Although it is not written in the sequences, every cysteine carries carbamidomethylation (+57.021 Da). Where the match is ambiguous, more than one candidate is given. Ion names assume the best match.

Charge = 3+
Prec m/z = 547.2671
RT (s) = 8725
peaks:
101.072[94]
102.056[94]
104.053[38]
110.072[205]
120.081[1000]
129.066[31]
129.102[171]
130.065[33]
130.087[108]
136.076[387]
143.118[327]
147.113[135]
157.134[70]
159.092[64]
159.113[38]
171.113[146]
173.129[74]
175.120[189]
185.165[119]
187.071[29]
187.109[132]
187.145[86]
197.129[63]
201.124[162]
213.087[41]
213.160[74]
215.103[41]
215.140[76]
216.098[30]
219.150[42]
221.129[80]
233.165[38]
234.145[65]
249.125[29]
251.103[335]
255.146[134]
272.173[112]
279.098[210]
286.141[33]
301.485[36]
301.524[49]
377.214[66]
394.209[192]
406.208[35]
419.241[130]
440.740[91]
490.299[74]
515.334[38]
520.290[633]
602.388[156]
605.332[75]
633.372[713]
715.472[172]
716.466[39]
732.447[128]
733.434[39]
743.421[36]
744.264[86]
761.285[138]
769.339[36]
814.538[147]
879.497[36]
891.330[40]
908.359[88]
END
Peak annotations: 175.120 is y1 +R, 272.173 is y2 +P, 419.241 is y3 +F, 520.290 is y4 +T, 633.372 is y5 +I, 732.447 is y6 +V, 216.098 is b2 +TN, 761.285 is b7, 908.359 is b8 +F, 255.146 is y2-NH3, 744.264 is b7-NH3, 891.330 is b8-NH3, 129.066 is int. AG, 185.165 is int. VI-CO, 187.071 is int. GE, 187.145 is int. IT-CO, 197.129 is int. IT-H2O, 213.160 is int. VI, 215.140 is int. IT, 221.129 is int. TF-CO, 249.125 is int. TF, 101.072 is Imm-Q, 102.056 is Imm-E, 120.081 is Imm-F
Proposed peptide: TNQCAGEFVITFPR [firm, 99%]
Chemical formula: C72H110N20O22S
Theoretical neutral mass: 1638.7824 Da
Intensity explained: 50%
Backbone bonds with an ion: 8 of 13
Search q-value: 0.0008
Neutral mass: 1638.779 Da

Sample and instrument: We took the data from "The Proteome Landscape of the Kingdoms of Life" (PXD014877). The digestion used trypsin. Fragmentation: HCD; instrument: Q Exactive.